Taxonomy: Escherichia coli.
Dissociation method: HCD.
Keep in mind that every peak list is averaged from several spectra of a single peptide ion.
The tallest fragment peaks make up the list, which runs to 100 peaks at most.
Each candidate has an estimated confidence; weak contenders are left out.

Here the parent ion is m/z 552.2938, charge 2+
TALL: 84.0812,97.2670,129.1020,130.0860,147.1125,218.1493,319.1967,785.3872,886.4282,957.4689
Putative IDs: {"RNQASLDTAK": 0.90}
PTMs: none
Calculated monoisotopic mass: 1102.5731 Da
Matched intensity: 93%
Cleavages seen: 3 of 9
Protein match: Macrolide export protein MacA (macA, P75830)
Location: 169-178
Organism: Escherichia coli
Matched peaks: 84.0812 imm. K-17, 129.1020 y1-18, 130.0860 y1-17, 147.1125 y1, 218.1493 y2, 319.1967 y3, 785.3872 b7, 886.4282 b8, 957.4689 b9